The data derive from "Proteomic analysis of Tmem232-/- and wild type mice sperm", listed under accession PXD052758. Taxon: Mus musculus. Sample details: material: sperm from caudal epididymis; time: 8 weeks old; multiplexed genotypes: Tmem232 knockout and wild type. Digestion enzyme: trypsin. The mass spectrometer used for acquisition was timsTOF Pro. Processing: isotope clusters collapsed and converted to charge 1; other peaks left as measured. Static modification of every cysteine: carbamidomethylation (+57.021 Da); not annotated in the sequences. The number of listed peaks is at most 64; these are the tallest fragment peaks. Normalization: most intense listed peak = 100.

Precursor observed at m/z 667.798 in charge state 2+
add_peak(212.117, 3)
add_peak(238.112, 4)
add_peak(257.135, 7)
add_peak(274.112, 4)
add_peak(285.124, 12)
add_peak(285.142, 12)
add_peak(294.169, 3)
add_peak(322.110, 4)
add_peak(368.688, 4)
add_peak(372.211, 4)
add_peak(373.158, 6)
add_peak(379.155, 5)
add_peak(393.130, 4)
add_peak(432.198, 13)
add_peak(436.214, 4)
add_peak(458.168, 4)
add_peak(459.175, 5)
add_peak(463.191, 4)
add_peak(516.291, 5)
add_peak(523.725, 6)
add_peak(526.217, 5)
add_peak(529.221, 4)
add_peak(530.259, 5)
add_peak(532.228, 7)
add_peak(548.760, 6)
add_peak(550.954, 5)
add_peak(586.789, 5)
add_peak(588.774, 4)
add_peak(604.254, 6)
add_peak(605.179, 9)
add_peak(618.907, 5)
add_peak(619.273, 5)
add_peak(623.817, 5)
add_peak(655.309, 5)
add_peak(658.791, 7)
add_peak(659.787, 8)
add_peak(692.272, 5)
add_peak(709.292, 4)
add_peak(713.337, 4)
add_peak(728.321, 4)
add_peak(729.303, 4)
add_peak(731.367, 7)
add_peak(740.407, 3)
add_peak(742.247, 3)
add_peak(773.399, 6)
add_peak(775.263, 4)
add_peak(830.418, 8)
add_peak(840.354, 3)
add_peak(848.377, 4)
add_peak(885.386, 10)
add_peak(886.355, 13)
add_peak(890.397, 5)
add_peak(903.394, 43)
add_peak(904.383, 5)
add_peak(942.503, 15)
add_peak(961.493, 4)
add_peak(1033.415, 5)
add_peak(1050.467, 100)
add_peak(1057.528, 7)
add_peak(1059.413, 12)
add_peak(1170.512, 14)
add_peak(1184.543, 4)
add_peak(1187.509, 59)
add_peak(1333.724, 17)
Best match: FHFGDSLCSHK
Confidence in the match: firm
PTMs: only the fixed ones
Formula: C59H83N17O17S
Share of listed intensity explained: 50%
Cleavages seen: 5 of 10
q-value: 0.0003
Source protein: Mitochondrial-processing peptidase subunit beta (Pmpcb, Q9CXT8)
Protein's organism: Mus musculus
Assigned peaks:
257.135,a2
432.198,b3
526.217,b9²⁺
604.254,b5
658.791,p-H2O²⁺
713.337,y6-H2O
885.386,y8-H2O
886.355,y8-NH3
903.394,y8
1033.415,b9-H2O
1050.467,y9
1170.512,y10-NH3
1187.509,y10